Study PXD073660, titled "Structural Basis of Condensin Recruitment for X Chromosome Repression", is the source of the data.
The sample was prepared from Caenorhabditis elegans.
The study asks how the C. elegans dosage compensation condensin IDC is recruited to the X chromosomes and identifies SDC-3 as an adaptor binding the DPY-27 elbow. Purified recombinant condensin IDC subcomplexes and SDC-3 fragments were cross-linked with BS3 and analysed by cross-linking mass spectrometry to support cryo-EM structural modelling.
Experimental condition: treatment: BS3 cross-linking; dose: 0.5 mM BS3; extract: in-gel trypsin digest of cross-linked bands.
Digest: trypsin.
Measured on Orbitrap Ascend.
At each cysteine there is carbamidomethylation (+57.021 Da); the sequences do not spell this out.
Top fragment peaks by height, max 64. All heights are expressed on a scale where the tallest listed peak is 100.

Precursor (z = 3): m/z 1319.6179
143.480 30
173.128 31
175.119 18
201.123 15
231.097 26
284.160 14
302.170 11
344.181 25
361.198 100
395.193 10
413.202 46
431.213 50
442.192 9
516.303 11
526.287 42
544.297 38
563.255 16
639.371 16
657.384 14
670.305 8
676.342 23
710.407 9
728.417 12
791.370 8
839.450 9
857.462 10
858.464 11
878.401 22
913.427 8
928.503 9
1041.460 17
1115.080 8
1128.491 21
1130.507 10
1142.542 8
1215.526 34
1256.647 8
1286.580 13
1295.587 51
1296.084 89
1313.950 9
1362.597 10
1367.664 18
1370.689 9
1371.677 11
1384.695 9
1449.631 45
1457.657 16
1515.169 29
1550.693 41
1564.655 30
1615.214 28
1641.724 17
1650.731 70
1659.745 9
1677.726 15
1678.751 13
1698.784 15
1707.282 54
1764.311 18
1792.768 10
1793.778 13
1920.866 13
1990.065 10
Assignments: 173.128 a2+, 175.119 y1+, 201.123 b2+, 231.097 int(TE), 284.160 b3-H2O+, 302.170 b3+, 344.181 int(ITE), 361.198 y2+, 413.202 b4-H2O+, 431.213 b4+, 442.192 int(PSEQ), 516.303 a5+, 526.287 b5-H2O+, 544.297 b5+, 563.255 y4+, 639.371 b6-H2O+, 657.384 b6+, 670.305 int(PSEQID), 676.342 y5+, 710.407 b7-H2O+, 728.417 b7+, 791.370 y6+, 839.450 b8-H2O+, 857.462 b8+, 858.464 b8+ isotope, 878.401 y7+, 928.503 b9+, 1041.460 y8+, 1128.491 y9+, 1130.507 y19-NH3++, 1215.526 y10+, 1286.580 y22-H2O++, 1295.587 y22++, 1296.084 y22++ isotope, 1313.950 precursor-NH3+++, 1362.597 y11+, 1367.664 b13+, 1449.631 y12+, 1457.657 y25++, 1515.169 y26++, 1550.693 y27++, 1564.655 y13+, 1615.214 y28++, 1641.724 y29-H2O++, 1650.731 y29++, 1659.745 y14-H2O+, 1677.726 y14+, 1707.282 y30++, 1792.768 y15+, 1793.778 y15+ isotope, 1920.866 y16+
Peptide call: SITEIIAEADN[Ammonia-loss]NIPSEQIDKDIDSFSSYSDISDWR
How sure: long shot, 35%
Alternative assignments: SITEIIAEADNN[Ammonia-loss]IPSEQIDKDIDSFSSYSDISDWR (long shot, 35%)
The fragments leave the site open.